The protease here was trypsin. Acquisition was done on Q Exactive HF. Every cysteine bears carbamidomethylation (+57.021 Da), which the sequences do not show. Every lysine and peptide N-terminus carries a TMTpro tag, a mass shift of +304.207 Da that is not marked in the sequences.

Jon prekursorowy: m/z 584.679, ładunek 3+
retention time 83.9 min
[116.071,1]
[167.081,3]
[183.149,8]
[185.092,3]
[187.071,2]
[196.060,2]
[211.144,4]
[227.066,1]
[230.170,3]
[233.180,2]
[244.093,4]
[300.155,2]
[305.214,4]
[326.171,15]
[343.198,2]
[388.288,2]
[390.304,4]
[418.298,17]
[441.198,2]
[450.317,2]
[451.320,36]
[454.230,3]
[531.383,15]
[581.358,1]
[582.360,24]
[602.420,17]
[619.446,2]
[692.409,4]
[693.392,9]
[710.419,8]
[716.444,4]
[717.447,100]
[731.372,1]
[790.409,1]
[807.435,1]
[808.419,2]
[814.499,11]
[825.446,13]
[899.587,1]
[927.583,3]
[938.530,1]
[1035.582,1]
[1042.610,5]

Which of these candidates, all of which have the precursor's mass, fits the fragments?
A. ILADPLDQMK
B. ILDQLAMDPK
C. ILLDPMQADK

A
The counts of b and y ions that match are 13 for A, 3 for B and 3 for C.

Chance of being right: 99%
Annotated peaks: 717.447 -> b4; 451.320 -> y1; 582.360 -> y2; 418.298 -> b1; 602.420 -> b3; 531.383 -> b2; 326.171 -> int DPL; 825.446 -> y4; 814.499 -> b5; 693.392 -> y3-NH3; 183.149 -> int PL-CO; 710.419 -> y3; 1042.610 -> b7; 692.409 -> y3-H2O; 305.214 -> whole tag; 390.304 -> a1; 244.093 -> int DQ; 211.144 -> int PL; 927.583 -> b6; 454.230 -> int PLDQ; 300.155 -> int LAD; 187.071 -> int AD; 808.419 -> y4-NH3; 441.198 -> int DPLD; 938.530 -> y5; 899.587 -> a6; 807.435 -> y4-H2O; 1035.582 -> y6